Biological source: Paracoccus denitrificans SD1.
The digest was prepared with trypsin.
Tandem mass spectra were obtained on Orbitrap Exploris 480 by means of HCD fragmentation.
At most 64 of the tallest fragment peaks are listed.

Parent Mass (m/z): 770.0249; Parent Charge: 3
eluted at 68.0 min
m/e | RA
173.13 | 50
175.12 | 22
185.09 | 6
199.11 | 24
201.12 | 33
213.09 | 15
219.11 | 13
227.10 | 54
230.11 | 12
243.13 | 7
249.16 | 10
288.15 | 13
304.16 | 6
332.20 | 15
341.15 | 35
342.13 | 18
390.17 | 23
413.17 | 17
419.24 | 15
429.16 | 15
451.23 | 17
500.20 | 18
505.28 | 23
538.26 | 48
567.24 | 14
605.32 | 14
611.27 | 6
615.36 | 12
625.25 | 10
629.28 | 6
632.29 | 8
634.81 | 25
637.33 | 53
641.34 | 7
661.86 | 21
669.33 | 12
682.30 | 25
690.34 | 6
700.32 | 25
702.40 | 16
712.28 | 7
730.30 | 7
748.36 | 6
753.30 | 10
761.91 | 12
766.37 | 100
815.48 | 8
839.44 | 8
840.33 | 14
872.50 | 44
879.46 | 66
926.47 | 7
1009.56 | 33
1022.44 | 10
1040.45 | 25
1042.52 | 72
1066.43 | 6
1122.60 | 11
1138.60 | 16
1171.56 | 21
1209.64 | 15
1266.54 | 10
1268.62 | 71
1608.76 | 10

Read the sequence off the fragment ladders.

A precursor at m/z 770.0249 with charge 3+ means a neutral mass of 2307.053 Da.

y series, read from the C-terminus, beginning at water plus a proton (19.018):
y1 175.12: +156.10 = R
y2 304.16: +129.04 = E
y3 451.23: +147.07 = F
y4 538.26: +87.03 = S
y5 637.33: +99.07 = V
y6 766.37: +129.04 = E
y7 879.46: +113.09 = L/I
y8 1042.52: +163.06 = Y
y9 1171.56: +129.04 = E
y10 1268.62: +97.06 = P
y? 1608.76: +340.14 = unidentified residues
What is left from the last y ion to MH+: 699.30 = unidentified residues

Series: b; read from: N-terminus; start: a proton (1.007):
b2 201.12: +200.11 = a gap that fits L/I + S, or T + V (order open)
b3 288.15: +87.03 = S
b? 629.28: +341.13 = unidentified residues
b? 700.32: +71.04 = A
b? 1040.45: +340.13 = unidentified residues
b? 1266.54: +226.09 = a gap that fits E + P (order open)

Sequence with mass gaps: [200.11]S[341.13]A[340.13]PEYLEVSFER. Read L as L or I.

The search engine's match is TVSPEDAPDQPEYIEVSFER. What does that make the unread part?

200.11 Da is TV, whose residues add up to 200.116.
341.13 Da is PED, whose residues add up to 341.122.
340.13 Da is PDQ, whose residues add up to 340.138.
Calculated mass 2307.054 Da; observed 2307.053 Da.

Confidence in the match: 0.99
Matched peaks: 173.13 is a2, 175.12 is y1, 185.09 is int(SP), 199.11 is int(PE-CO), 201.12 is b2, 213.09 is int(PD), 227.10 is int(PE), 243.13 is int(IE), 288.15 is b3, 304.16 is y2, 341.15 is int(PDQ), 342.13 is int(PED), 390.17 is int(PEY), 413.17 is int(PEDA), 429.16 is int(SPED), 451.23 is y3, 538.26 is y4, 567.24 is int(PDQPE), 611.27 is b6-H2O, 625.25 is int(PEDAPD), 629.28 is b6, 632.29 is int(PEYIE), 634.81 is y10 2+, 637.33 is y5, 682.30 is b7-H2O, 700.32 is b7, 730.30 is int(PDQPEY), 748.36 is y6-H2O, 766.37 is y6, 879.46 is y7, 1022.44 is b10-H2O, 1040.45 is b10, 1042.52 is y8, 1171.56 is y9, 1266.54 is b12, 1268.62 is y10, 1608.76 is y13
Looks chimeric with: AFLAEHGLSPVPFR, 2+, precursor 770.92. Ions: 219.11 is b2, 332.20 is b3, 419.24 is y3, 615.36 is y5, 669.33 is b6, 815.48 is y7, 839.44 is b8, 872.50 is y8, 926.47 is b9, 1009.56 is y9, 1122.60 is b11, 1138.60 is y10, 1209.64 is y11